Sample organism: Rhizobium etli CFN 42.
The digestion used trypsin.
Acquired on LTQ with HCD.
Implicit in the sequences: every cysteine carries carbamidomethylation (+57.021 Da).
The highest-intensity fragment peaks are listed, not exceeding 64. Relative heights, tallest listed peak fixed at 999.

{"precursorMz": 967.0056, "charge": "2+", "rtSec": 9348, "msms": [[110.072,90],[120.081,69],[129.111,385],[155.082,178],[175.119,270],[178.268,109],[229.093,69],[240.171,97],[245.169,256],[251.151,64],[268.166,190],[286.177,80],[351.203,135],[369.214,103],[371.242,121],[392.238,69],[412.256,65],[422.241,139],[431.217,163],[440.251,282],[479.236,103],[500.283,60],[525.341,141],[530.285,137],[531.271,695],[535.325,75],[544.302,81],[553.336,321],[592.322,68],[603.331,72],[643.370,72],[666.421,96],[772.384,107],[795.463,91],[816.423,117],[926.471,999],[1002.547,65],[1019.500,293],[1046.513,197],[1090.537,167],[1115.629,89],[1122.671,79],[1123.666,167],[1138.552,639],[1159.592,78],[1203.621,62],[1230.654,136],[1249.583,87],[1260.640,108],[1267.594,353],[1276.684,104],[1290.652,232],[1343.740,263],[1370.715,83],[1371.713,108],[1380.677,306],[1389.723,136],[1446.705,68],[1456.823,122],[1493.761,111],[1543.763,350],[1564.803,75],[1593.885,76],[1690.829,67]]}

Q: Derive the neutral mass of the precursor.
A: It is 1931.997 Da, since (m/z − 1.00728) × 2 gives that value.

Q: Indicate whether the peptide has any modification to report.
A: No, nothing to report.

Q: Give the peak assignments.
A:
* 926.47 = y8
* 1138.55 = y10
* 1267.59 = y11
* 553.34 = b6
* 1380.68 = y12
* 440.25 = b5
* 175.12 = y1
* 268.17 = b3
* 155.08 = b2
* 525.34 = a6
* 422.24 = b5-H2O
* 351.20 = b4-H2O
* 1493.76 = y13
* 369.21 = b4
* 240.17 = a3
* 666.42 = b7
* 795.46 = b8
* 1249.58 = y11-H2O
* 286.18 = ITA internal
* 1564.80 = y14
* 535.33 = b6-H2O
* 229.09 = NN internal
* 412.26 = a5
* 500.28 = y4

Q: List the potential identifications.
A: PGITALIEPDPTNNPLDR (confidence 99%)